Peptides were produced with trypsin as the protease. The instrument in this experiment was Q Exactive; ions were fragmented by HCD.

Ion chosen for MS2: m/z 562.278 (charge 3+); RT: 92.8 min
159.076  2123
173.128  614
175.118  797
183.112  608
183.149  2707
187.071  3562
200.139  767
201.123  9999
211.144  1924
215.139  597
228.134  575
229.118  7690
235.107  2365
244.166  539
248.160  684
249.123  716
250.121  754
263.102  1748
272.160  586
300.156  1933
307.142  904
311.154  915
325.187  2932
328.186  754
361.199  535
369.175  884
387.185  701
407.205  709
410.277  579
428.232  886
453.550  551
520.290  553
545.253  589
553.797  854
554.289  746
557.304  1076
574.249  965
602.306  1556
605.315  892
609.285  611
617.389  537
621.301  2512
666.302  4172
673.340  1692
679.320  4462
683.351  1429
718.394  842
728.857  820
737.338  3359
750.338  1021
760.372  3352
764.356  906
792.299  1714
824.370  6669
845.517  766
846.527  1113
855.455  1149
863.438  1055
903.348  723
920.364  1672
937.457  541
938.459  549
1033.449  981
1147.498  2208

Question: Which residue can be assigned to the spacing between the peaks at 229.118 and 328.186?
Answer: The observed gap, 99.068, agrees with the residue mass of valine (V), 99.068.

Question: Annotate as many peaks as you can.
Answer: 307.142 = y2 +C(+57.02)K, 545.253 = y4 +TH, 792.299 = y6 +SC(+57.02), 920.364 = y7 +Q, 1033.449 = y8 +I, 1147.498 = y9 +N, 574.249 = y9++, 679.320 = y11++ +PL, 728.857 = y12++ +V, 229.118 = b2 +DL, 328.186 = b3 +V, 903.348 = y7-NH3, 201.123 = a2, 325.187 = internal-PLN

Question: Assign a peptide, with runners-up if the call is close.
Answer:
#1 DLVPLNIQSC(+57.02)THC(+57.02)K (prob. 0.99)
Apparently also in the isolation window: DALSAGTM(+15.99)WR/2 at m/z 562.26, with 175.118 = y1, 187.071 = b2, 300.156 = b3, 361.199 = y2, 387.185 = b4, 666.302 = y5, 737.338 = y6, 824.370 = y7, 937.457 = y8